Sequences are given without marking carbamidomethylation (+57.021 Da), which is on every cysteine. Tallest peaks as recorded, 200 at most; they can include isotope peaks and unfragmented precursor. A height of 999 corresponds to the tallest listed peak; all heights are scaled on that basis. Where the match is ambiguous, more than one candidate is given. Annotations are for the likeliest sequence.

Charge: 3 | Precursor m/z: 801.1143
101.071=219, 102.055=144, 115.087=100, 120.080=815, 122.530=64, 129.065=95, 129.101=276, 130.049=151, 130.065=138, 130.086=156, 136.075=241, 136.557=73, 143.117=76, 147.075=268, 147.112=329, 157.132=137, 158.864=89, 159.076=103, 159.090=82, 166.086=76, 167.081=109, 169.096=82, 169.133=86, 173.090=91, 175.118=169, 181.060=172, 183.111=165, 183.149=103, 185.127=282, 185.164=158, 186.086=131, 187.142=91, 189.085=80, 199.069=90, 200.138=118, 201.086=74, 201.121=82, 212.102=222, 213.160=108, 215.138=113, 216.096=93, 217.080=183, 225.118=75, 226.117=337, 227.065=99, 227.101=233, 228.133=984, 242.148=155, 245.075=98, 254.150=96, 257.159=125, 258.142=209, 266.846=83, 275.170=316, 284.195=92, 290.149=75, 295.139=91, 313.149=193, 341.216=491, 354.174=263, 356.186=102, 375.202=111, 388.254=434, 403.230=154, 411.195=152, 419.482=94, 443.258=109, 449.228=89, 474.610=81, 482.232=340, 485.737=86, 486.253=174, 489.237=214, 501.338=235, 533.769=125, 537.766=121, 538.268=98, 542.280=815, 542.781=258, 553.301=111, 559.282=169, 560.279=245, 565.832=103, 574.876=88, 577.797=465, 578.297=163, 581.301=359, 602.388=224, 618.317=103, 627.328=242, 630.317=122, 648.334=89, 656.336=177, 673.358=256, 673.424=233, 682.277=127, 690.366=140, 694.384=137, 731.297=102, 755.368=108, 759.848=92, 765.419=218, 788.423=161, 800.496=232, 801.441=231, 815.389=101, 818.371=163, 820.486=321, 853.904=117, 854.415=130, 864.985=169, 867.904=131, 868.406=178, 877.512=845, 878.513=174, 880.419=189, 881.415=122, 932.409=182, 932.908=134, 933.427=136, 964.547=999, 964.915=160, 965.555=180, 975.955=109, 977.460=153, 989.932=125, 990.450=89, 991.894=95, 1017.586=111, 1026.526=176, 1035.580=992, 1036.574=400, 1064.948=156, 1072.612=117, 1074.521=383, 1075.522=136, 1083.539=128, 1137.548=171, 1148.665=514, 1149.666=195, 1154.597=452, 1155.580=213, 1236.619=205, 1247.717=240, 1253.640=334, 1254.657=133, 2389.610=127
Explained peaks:
147.112 y1
275.170 y2
388.254 y3
501.338 y4
602.388 y5
673.424 y6
820.486 y7
877.512 y8
964.547 y9
1035.580 y10
1148.665 y11
1247.717 y12
864.985 y17(2+)
228.133 b2
341.216 b3
673.358 b6
1026.526 b9
1083.539 b10
1154.597 b11
1253.640 b12
129.101 y1-H2O
130.086 y1-NH3
257.159 y2-H2O
258.142 y2-NH3
1017.586 y10-H2O
565.832 y11-H2O(2+)
656.336 b6-NH3
1137.548 b11-NH3
1236.619 b12-NH3
200.138 a2
129.065 int GA
157.132 int IA-CO
159.076 int AS
169.096 int AP
173.090 int AT
185.127 int IA
185.164 int VI-CO
186.086 int NA
187.142 int TI-CO
213.160 int VI
215.138 int TI
216.096 int ASG
226.117 int PQ
242.148 int IQ
284.195 int AVI
354.174 int PQQ
375.202 int NIF
411.195 int NAPQ
482.232 int PQQGA
581.301 int PQQGAV
101.071 imm Q
120.080 imm F
878.513 y8+i
965.555 y9+i
1149.666 y11+i
Putative peptide: INIFNAPQQGAVIASGFATIIQK (confidence 0.99)
Calculated monoisotopic mass: 2400.3165 Da; Precursor error: +1.9 ppm; Intensity explained: 52%; Precursor neutral mass: 2400.321 Da

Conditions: Organism: Marchantia polymorpha. The sample was digested using trypsin. Peptides were fragmented with HCD and the spectra were recorded on Q Exactive Plus.